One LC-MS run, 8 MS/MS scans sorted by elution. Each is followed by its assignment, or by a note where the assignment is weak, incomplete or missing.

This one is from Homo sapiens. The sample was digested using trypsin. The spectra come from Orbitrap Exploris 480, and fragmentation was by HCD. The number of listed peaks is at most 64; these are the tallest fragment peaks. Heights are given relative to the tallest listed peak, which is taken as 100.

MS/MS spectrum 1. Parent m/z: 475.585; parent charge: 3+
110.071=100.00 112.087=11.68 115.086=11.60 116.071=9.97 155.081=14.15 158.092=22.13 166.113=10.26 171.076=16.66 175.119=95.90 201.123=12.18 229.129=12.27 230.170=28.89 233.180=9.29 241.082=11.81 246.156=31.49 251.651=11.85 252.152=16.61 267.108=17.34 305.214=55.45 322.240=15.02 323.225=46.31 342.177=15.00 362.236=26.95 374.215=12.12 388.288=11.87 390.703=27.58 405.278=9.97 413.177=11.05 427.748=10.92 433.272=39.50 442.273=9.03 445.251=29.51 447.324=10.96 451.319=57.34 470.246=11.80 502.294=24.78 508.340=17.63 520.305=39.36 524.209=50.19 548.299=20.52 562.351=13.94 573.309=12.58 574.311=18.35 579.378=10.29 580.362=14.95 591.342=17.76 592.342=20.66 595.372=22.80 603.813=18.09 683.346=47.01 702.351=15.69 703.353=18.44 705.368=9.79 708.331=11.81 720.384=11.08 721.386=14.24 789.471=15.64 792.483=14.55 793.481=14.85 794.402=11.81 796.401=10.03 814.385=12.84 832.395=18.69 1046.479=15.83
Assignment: (tmtpro)-QSAEEQAQAR via the M+3 peak (prob. 0.99)
Modifications: a TMTpro tag on the N-terminus; Theoretical neutral mass: 1420.7231 Da; Bond coverage: 9 of 9; Measured neutral mass: 1423.733 Da (M+3 peak)
Fragment matches:
imm. R-NH3: 112.087
y1-NH3: 158.092
y1: 175.119
y2-NH3: 229.129
y2: 246.156
tag ion: 305.214
y3: 374.215
a1: 405.278
b1: 433.272
y4: 445.251
b2-H2O: 502.294
b2: 520.305
y5: 573.309
b3-NH3: 574.311
b3: 591.342
b3 13C: 592.342
y6: 702.351
b4-NH3: 703.353
b4: 720.384
b4 13C: 721.386
b5-NH3: 832.395

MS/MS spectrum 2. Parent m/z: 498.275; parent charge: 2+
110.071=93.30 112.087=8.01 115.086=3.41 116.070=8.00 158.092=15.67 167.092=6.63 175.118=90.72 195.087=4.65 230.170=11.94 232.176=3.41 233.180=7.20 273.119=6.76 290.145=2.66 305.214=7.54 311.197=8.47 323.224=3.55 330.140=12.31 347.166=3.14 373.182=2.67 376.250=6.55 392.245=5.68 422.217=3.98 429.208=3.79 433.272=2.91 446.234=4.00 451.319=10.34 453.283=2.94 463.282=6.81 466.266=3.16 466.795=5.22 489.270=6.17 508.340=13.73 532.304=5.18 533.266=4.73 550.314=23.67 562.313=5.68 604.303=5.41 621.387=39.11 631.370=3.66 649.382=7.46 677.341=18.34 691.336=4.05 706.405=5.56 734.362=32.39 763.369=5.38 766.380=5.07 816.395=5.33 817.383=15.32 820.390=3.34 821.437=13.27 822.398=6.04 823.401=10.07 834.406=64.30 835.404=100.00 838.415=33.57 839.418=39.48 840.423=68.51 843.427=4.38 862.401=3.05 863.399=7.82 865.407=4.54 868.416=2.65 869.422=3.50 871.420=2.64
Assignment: (tmtpro)-SASVGDR (prob. 0.99)
Modifications: a TMTpro tag on the N-terminus; Theoretical neutral mass: 994.5368 Da; Bond coverage: 6 of 6; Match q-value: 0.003; Measured neutral mass: 994.535 Da
Fragment matches:
imm. R-NH3: 112.087
y1-NH3: 158.092
y1: 175.118
y2-NH3: 273.119
y2: 290.145
tag ion: 305.214
y3-NH3: 330.140
y3: 347.166
b1: 392.245
y4-NH3: 429.208
y4: 446.234
b2: 463.282
p-H2O^2: 489.270
b3-H2O: 532.304
y5: 533.266
b3: 550.314
y6: 604.303
a4: 621.387
b4-H2O: 631.370
b4: 649.382
b5: 706.405
b6: 821.437

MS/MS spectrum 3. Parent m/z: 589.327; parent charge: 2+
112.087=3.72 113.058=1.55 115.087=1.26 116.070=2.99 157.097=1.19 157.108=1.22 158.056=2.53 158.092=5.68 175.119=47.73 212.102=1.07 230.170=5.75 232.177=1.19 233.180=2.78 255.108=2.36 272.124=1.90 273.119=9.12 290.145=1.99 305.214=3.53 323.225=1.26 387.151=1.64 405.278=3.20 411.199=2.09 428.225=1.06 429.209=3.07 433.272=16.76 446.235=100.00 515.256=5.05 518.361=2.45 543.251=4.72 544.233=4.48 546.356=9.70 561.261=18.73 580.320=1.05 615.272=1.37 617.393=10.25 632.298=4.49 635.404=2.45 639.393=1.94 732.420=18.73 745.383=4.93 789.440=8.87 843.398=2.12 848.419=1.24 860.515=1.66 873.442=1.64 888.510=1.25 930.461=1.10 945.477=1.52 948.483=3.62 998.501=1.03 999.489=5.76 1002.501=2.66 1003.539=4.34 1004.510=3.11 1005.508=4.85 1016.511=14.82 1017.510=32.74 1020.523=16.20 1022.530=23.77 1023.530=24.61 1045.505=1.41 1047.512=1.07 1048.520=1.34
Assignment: (tmtpro)-QLAN(deam)GVDR (prob. 0.99)
Modifications: a TMTpro tag on the N-terminus and deamidation on N4; Theoretical neutral mass: 1176.6423 Da; Bond coverage: 7 of 7; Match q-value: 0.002; Measured neutral mass: 1176.639 Da
Fragment matches:
imm. R-NH3: 112.087
int GV: 157.097
y1-H2O: 157.108
y1-NH3: 158.092
y1: 175.119
int N(deam)GV: 272.124
y2-NH3: 273.119
y2: 290.145
tag ion: 305.214
int N(deam)GVD: 387.151
a1: 405.278
y4-H2O: 428.225
y4-NH3: 429.209
b1: 433.272
y4: 446.235
a2: 518.361
y5-H2O: 543.251
y5-NH3: 544.233
b2: 546.356
y5: 561.261
p-H2O^2: 580.320
y6-NH3: 615.272
b3: 617.393
y6: 632.298
b4: 732.420
y7: 745.383
b5: 789.440
a6: 860.515
b6: 888.510
b7: 1003.539

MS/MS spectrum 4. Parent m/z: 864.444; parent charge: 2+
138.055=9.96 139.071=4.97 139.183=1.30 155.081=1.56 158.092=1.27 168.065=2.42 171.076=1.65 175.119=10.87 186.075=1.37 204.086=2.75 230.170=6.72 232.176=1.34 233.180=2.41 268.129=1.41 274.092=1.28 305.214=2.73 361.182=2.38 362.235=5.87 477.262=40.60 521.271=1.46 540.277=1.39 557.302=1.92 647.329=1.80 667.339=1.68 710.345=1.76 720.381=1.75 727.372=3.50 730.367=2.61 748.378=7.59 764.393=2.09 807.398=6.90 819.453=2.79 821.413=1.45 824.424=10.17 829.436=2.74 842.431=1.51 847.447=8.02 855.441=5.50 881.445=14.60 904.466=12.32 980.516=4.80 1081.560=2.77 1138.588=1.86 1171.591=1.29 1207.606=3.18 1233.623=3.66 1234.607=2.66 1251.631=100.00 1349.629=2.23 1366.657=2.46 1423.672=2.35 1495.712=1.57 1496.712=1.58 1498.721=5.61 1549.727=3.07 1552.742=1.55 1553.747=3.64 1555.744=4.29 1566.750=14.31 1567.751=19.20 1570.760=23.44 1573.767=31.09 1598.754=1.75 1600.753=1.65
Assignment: (tmtpro)-GDP(ox)GTVGPP(ox)GPVGER (prob. 0.75)
Measured neutral mass: 1726.873 Da
Fragment matches:
int GP: 155.081
y1-NH3: 158.092
int P(ox)G: 171.076
y1: 175.119
int GPP(ox): 268.129
tag ion: 305.214
y3: 361.182
b1: 362.235
b2: 477.262
int PP(ox)GPVG: 521.271
y5-NH3: 540.277
y5: 557.302
b4: 647.329
y7-NH3: 710.345
a5: 720.381
y7: 727.372
b5-H2O: 730.367
b5: 748.378
y8-NH3: 807.398
a6: 819.453
y8: 824.424
b6-H2O: 829.436
b6: 847.447
p-H2O^2: 855.441
y9: 881.445
b7: 904.466
y10: 980.516
y11: 1081.560
y12: 1138.588
b10: 1171.591
y13-H2O: 1233.623
y13-NH3: 1234.607
y13: 1251.631
y14-NH3: 1349.629
y14: 1366.657

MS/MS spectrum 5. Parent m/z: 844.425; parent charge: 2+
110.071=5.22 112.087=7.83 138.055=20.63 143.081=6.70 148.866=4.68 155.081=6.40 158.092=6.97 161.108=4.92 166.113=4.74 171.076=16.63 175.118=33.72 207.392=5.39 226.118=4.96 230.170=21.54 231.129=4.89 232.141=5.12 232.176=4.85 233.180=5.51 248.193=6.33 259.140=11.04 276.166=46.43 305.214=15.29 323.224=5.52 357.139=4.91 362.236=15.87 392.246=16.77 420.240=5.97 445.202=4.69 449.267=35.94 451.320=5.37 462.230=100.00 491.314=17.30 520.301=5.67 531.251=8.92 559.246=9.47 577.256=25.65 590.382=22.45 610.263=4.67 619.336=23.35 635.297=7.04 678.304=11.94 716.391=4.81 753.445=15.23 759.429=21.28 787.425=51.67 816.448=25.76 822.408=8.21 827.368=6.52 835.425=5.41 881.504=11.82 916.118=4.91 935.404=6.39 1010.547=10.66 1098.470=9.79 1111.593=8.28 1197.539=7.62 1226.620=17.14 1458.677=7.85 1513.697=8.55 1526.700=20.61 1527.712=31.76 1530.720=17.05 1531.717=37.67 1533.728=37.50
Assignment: (tmtpro)-SVVYQETN(deam)GETR (prob. 0.99)
Modifications: a TMTpro tag on the N-terminus and deamidation on N8; Theoretical neutral mass: 1686.8385 Da; Bond coverage: 10 of 11; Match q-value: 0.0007; Measured neutral mass: 1686.835 Da
Fragment matches:
imm. R-NH3: 112.087
y1-NH3: 158.092
y1: 175.118
y2-NH3: 259.140
y2: 276.166
tag ion: 305.214
b1: 392.246
y4-NH3: 445.202
y4: 462.230
b2: 491.314
y5-H2O: 559.246
y5: 577.256
b3: 590.382
y6: 678.304
b4: 753.445
p-H2O^2: 835.425
b5: 881.504
y8: 935.404
b6: 1010.547
y9: 1098.470
b7: 1111.593
y10: 1197.539
b8: 1226.620

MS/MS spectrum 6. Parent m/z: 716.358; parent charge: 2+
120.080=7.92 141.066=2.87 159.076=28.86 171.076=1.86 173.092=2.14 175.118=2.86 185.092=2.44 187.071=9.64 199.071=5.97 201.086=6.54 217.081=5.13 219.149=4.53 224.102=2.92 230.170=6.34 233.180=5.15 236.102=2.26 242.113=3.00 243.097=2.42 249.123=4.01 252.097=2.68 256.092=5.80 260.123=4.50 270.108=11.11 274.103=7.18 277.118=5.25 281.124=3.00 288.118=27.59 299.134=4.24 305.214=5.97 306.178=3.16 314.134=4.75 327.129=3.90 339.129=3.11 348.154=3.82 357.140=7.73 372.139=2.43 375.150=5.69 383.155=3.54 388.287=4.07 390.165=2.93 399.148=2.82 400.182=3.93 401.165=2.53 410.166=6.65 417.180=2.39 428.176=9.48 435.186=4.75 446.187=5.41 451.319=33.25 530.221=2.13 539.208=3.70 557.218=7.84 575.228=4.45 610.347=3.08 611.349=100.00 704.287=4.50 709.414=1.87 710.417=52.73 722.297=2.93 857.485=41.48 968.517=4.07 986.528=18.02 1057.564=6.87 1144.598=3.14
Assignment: TGESAEFVC(cam)K(tmtpro) (prob. 0.99)
Modifications: carbamidomethylation on C9 and a TMTpro tag on K10; Theoretical neutral mass: 1430.7036 Da; Bond coverage: 8 of 9; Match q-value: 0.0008; Measured neutral mass: 1430.701 Da
Fragment matches:
imm. F: 120.080
b2-H2O: 141.066
b2: 159.076
int AE-CO: 173.092
int GE: 187.071
int ES-H2O: 199.071
int AE: 201.086
int ES: 217.081
int EF-CO: 249.123
int GES-H2O: 256.092
a3: 260.123
b3-H2O: 270.108
int GES: 274.103
int EF: 277.118
b3: 288.118
tag ion: 305.214
int AEF: 348.154
b4-H2O: 357.140
b4: 375.150
b5-H2O: 428.176
int SAEF: 435.186
b5: 446.187
y1: 451.319
b6-H2O: 557.218
b6: 575.228
y2: 611.349
b7-H2O: 704.287
y3: 710.417
b7: 722.297
y4: 857.485
y5-H2O: 968.517
y5: 986.528
y6: 1057.564
y7: 1144.598

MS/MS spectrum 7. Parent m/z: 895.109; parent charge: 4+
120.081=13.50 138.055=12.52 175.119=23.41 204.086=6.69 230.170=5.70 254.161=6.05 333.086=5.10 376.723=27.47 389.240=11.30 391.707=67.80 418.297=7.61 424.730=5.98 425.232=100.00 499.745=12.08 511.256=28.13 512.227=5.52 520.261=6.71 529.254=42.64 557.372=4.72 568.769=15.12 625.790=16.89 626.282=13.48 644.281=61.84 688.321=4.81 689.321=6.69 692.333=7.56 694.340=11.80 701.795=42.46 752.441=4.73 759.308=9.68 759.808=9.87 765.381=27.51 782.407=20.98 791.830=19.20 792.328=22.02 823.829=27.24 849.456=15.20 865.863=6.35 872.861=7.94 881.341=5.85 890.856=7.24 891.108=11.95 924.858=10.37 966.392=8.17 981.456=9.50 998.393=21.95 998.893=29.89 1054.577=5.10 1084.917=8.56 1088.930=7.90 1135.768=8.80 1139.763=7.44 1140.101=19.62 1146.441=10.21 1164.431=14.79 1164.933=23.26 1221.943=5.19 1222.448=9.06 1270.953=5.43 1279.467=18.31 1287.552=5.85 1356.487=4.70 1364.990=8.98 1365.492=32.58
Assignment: (tmtpro)-LRC(cam)N(deam)GDNDC(cam)GDFSDEDDC(cam)ESEPRPPC(cam)R (prob. 0.99)
Modifications: a TMTpro tag on the N-terminus, carbamidomethylation on C3, deamidation on N4, carbamidomethylation on C9, carbamidomethylation on C18 and carbamidomethylation on C26; Theoretical neutral mass: 3576.4207 Da; Bond coverage: 16 of 26; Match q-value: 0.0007; Measured neutral mass: 3576.407 Da
Fragment matches:
imm. F: 120.081
y1: 175.119
int PR: 254.161
int C(cam)N(deam)G: 333.086
y6^2: 391.707
b1: 418.297
b4^2: 425.232
y8^2: 499.745
b6^2: 511.256
y4-NH3: 512.227
y4: 529.254
b2-NH3: 557.372
b8^2: 625.790
y10^2: 644.281
y11^2: 701.795
y12^2: 759.308
y12^2 13C: 759.808
y6-NH3: 765.381
y6: 782.407
b11^2: 791.830
b11^2 13C: 792.328
y13^2: 823.829
b4: 849.456
y14^2: 881.341
p-NH3^4: 890.856
p-NH3^4 13C: 891.108
y15^2: 924.858
b14^2: 966.392
y8-NH3: 981.456
y16^2: 998.393
y16^2 13C: 998.893
y19^2: 1164.431
y19^2 13C: 1164.933
y20^2: 1221.943
y20^2 13C: 1222.448
y10: 1287.552
y23-NH3^2: 1356.487
y23^2: 1364.990

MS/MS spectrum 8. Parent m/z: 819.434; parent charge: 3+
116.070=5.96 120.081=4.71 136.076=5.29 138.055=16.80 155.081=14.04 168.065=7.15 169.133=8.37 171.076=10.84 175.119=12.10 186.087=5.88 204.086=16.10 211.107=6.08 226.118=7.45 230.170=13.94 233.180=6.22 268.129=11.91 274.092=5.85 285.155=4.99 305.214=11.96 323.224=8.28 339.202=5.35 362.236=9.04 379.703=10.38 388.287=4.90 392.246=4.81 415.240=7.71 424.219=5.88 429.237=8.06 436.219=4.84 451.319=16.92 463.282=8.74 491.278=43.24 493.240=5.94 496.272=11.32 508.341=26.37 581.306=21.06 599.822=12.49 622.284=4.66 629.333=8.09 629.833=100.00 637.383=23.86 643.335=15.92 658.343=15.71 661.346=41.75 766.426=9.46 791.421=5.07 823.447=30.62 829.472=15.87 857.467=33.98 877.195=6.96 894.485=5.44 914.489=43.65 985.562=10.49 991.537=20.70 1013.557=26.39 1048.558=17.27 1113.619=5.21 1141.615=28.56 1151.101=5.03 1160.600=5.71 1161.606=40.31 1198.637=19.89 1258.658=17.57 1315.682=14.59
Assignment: (tmtpro)-GEP(ox)GPVGVQGPP(ox)GPAGEEGK(tmtpro) (prob. 0.75)
Measured neutral mass: 2455.280 Da
Fragment matches:
int GP: 155.081
int P(ox)G: 171.076
int QG: 186.087
int PP(ox): 211.107
int GPA: 226.118
int P(ox)GP: 268.129
int GVQ: 285.155
tag ion: 305.214
b1: 362.236
int P(ox)GPVG: 424.219
int PP(ox)GPA: 436.219
y1: 451.319
a2: 463.282
b2: 491.278
int PP(ox)GPAG: 493.240
y7^2: 496.272
y2: 508.341
y9^2: 581.306
y10^2: 629.833
y3: 637.383
b4-H2O: 643.335
y11^2: 658.343
b4: 661.346
y4: 766.426
y5: 823.447
a6: 829.472
b6: 857.467
y6: 894.485
b7: 914.489
a8: 985.562
y7: 991.537
b8: 1013.557
y8: 1048.558
a9: 1113.619
b9: 1141.615
y9: 1161.606
b10: 1198.637
y10: 1258.658
y11: 1315.682